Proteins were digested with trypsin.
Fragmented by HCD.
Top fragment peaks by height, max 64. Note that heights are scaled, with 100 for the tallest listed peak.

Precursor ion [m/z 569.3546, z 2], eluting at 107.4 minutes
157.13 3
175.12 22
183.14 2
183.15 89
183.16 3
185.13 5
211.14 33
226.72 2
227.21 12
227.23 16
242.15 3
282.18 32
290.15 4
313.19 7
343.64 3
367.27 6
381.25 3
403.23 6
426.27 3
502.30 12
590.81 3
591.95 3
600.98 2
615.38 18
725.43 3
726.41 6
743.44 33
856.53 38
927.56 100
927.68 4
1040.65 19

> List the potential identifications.
PIALQLVLDR
ID confidence: very strong, 99%
Close rivals: none

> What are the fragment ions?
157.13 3 internal-IA-CO
175.12 22 y1
183.14 2 ?
183.15 89 a2
183.16 3 ?
185.13 5 internal-IA
211.14 33 b2
226.72 2 ?
227.21 12 ?
227.23 16 ?
242.15 3 internal-LQ
282.18 32 b3
290.15 4 y2
313.19 7 internal-ALQ
343.64 3 ?
367.27 6 ?
381.25 3 ?
403.23 6 y3
426.27 3 internal-IALQ
502.30 12 y4
590.81 3 ?
591.95 3 ?
600.98 2 ?
615.38 18 y5
725.43 3 y6-H2O
726.41 6 y6-NH3
743.44 33 y6
856.53 38 y7
927.56 100 y8
927.68 4 ?
1040.65 19 y9